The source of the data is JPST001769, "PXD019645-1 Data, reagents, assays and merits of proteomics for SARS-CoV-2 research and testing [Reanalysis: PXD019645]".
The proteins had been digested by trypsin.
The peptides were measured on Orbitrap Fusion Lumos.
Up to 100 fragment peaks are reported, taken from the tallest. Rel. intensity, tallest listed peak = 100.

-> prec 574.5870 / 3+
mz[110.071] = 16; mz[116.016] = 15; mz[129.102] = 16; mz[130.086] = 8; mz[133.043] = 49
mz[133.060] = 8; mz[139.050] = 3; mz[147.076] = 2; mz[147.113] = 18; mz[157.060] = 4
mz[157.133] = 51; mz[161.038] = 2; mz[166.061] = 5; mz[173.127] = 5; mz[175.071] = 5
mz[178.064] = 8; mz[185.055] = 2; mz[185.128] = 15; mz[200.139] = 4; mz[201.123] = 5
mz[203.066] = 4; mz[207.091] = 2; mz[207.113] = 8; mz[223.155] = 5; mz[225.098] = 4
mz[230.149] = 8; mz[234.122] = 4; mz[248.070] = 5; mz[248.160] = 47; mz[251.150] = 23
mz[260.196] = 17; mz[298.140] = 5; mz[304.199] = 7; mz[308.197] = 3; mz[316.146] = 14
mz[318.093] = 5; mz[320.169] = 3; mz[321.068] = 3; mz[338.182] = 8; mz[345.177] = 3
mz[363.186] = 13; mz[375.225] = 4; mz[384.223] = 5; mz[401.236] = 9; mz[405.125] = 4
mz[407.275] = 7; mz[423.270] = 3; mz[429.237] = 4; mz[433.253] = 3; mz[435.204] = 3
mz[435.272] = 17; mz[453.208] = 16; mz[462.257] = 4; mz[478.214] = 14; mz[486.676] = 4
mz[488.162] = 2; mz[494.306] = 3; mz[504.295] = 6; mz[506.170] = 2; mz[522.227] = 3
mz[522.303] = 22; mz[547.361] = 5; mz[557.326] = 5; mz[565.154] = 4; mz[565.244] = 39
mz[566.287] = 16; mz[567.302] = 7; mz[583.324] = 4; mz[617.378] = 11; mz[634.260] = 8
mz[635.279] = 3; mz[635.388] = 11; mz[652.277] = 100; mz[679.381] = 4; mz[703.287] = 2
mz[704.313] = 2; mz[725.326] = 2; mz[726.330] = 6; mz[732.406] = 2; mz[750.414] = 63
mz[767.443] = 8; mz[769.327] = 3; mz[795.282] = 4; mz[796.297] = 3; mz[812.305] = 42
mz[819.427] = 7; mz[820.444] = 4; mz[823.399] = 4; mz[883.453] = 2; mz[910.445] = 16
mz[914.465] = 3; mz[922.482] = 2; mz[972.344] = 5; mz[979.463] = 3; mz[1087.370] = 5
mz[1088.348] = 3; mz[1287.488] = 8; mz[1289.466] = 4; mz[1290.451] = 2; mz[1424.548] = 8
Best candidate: AILHSIDC(cam)C(cam)SSDDTK (secure, 99%)
Formula: C68H112N20O28S2; Error: -0.3 ppm; Share of listed intensity explained: 75%; Observed mass: 1720.739 Da
Fragment assignments: 110.07: immonium H, 129.10: y1-H2O, 130.09: y1-NH3, 133.04: immonium C(cam), 147.08: int SS-CO, 147.11: y1, 157.06: int SS-H2O, 157.13: a2, 173.13: int SI-CO, 175.07: int SS, 185.06: int SD-H2O, 185.13: b2, 201.12: int SI, 203.07: int SD, 223.16: int LH-CO, 225.10: int HS, 230.15: y2-H2O, 248.07: int C(cam)S, 248.16: y2, 251.15: int LH, 318.09: int SDD, 320.17: int LHS-H2O, 321.07: int C(cam)C(cam), 338.18: int LHS, 345.18: y3-H2O, 363.19: y3, 405.13: int SSDD, 407.28: a4, 435.27: b4, 453.21: int HSID, 478.21: y4, 486.68: y8++, 494.31: a5, 504.30: b5-H2O, 522.30: b5, 565.24: y5, 617.38: b6-H2O, 634.26: y6-H2O, 635.39: b6, 652.28: y6, 732.41: b7-H2O, 750.41: b7, 769.33: y13++, 795.28: y7-NH3, 812.31: y7, 910.45: b8, 972.34: y8, 1087.37: y9, 1287.49: y11, 1424.55: y12